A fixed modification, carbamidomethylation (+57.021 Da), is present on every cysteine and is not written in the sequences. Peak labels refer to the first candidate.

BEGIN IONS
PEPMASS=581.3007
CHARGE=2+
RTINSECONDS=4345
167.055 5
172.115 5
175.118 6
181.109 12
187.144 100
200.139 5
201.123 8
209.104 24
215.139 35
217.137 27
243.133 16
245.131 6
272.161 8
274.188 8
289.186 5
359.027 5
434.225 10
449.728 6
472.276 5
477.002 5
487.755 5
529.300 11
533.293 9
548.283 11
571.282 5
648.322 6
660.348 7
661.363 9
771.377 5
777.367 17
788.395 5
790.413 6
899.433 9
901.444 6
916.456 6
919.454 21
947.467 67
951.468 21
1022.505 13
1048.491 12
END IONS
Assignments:
mz,ion
187.144,a2
215.139,b2
243.133,IE internal
272.161,b3
434.225,y4
533.293,y5
648.322,y6
777.367,y7
947.467,y9
Best candidate: TIGIEDVGTEK (very strong)
PTMs: none | Formula: C49H84N12O20 | Theoretical neutral mass: 1160.5925 Da | Mass error: -4.8 ppm | Protein match: Polyribonucleotide nucleotidyltransferase (pnp, O66593) | Organism: Aquifex aeolicus | Termini: one end was not made by the enzyme | Order taken from the database: T1-I2, G8-K11

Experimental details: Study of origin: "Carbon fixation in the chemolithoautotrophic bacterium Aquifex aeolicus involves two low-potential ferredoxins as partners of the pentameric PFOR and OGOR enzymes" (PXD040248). The sample analysed here came from Aquifex aeolicus. Sample conditions: strain: VF5; material: cells; medium: SME mineral medium with thiosulfate under H2/CO2; time: late exponential phase; extract: total protein extract (5% SDS), S-Trap digestion. Proteins were cut into peptides with trypsin. The peptide ions were fragmented by HCD; the mass spectrometer was Q Exactive.